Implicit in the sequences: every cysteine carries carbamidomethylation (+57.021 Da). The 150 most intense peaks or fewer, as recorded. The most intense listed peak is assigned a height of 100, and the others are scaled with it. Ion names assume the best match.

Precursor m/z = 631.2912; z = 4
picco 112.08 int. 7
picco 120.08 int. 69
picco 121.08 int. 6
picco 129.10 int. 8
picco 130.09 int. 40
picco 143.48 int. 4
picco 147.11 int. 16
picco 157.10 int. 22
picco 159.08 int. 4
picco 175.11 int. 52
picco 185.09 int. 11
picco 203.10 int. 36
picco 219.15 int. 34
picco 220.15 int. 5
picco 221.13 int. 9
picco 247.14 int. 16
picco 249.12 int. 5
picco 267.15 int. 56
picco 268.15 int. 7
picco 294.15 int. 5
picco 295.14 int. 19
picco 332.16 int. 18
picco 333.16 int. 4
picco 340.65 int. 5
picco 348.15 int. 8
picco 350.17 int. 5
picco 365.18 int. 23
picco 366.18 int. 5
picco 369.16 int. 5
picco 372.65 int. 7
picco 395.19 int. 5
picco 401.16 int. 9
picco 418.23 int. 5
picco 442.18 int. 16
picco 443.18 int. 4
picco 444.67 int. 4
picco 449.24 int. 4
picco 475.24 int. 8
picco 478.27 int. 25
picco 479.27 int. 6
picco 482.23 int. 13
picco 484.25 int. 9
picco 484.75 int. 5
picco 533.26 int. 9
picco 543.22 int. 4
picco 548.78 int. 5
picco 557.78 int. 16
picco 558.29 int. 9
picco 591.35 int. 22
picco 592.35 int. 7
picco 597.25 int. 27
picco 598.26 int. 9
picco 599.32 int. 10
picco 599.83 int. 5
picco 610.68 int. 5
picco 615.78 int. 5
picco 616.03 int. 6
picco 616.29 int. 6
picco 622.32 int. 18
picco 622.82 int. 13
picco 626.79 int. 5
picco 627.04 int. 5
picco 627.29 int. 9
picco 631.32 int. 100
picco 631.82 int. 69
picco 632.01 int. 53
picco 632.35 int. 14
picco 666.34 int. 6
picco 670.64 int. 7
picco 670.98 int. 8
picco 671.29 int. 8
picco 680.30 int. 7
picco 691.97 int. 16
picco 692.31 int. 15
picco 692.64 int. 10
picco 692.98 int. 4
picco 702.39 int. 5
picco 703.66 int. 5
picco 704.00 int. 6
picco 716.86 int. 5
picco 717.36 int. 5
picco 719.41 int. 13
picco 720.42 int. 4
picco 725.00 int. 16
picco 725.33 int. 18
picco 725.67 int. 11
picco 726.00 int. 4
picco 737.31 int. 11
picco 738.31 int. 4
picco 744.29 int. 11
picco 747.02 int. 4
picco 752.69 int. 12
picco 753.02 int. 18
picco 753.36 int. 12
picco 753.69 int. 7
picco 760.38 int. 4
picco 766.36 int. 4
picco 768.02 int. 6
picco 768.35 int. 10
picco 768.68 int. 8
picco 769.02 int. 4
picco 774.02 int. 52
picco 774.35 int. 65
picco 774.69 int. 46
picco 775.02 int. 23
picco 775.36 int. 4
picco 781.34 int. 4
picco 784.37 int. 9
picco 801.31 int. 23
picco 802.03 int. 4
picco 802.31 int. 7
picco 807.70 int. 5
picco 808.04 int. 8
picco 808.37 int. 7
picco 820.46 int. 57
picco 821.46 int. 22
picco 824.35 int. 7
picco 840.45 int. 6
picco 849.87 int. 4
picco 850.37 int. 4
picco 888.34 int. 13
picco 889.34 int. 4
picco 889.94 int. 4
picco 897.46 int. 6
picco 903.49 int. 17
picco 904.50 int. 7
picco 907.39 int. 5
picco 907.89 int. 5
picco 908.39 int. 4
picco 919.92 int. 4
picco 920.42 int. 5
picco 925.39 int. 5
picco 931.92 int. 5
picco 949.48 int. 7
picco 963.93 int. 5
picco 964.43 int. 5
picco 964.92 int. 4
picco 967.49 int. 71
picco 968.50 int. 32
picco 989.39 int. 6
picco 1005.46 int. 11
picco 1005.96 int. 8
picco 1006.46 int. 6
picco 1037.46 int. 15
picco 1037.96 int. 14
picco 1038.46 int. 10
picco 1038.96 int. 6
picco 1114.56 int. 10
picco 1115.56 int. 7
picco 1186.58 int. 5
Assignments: y1 +K (147.11) | y2 +M(+15.99) (294.15) | y3 +T (395.19) | y4 +S (482.23) | y5 +D (597.25) | y6 +M(+15.99) (744.29) | y6^2 (372.65) | y7 +G (801.31) | y7^2 (401.16) | y8 +S (888.34) | y8^2 (444.67) | y9 +T (989.39) | y14^2 (781.34) | y15^2 +H (849.87) | y16^2 +D (907.39) | y17^2 +L (963.93) | y18^2 +F (1037.46) | y18^3 (691.97) | y19^3 +V (725.00) | y20^3 +F (774.02) | y21^3 +T (807.70) | b2 +TT (203.10) | b3 +F (350.17) | b4 +V (449.24) | y1-H2O (129.10) | y1-NH3 (130.09) | y4-CH4SO (418.23) | y5-CH4SO (533.26) | y6-CH4SO (680.30) | y6-CH4SO^2 (340.65) | y7-CH4SO (737.31) | y7-CH4SO^2 (369.16) | y8-CH4SO (824.35) | y17-CH4SO^2 (931.92) | y18-CH4SO^2 (1005.46) | b2-H2O (185.09) | b3-H2O (332.16) | a2 (175.11) | prec-H2O^4 (626.79) | prec-NH3^4 (627.04) | int FV-CO (219.15) | int TF-CO (221.13) | int FV (247.14) | int TF (249.12) | immonium F (120.08) | immonium F+i (121.08) | int FV-CO+i (220.15) | b3-H2O+i (333.16) | y5+i (598.26) | prec-NH3^4+i (627.29) | y18^3+i (692.31) | y18^3+2i (692.64) | y18^3+3i (692.98) | y19^3+i (725.33) | y19^3+2i (725.67) | y19^3+3i (726.00) | y7-CH4SO+i (738.31) | y20^3+i (774.35) | y20^3+2i (774.69) | y20^3+3i (775.02) | y7+i (802.31) | y21^3+i (808.04) | y21^3+2i (808.37) | y15^2+i (850.37) | y8+i (889.34) | y16^2+i (907.89) | y16^2+2i (908.39) | y17^2+i (964.43) | y17^2+2i (964.92) | y18-CH4SO^2+i (1005.96) | y18-CH4SO^2+2i (1006.46) | y18^2+i (1037.96) | y18^2+2i (1038.46) | y18^2+3i (1038.96)
Best hit: TTFVFLDHLKDTDTSGM(+15.99)DSTM(+15.99)K (confidence 0.99)
Chemical formula: C107H168N26O40S2 | Calculated mass: 2521.1353 Da | Precursor mass error: +0.2 ppm | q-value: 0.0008 | Taxon: Caenorhabditis elegans | Residues whose order the peaks leave open: L9-D13

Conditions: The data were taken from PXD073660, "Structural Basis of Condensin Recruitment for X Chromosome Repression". Organism(s): Caenorhabditis elegans. Sample details: treatment: BS3 cross-linking; dose: 0.5 mM BS3; extract: in-gel trypsin digest of cross-linked bands. Proteins were cut into peptides with trypsin. Acquisition instrument: Orbitrap Ascend.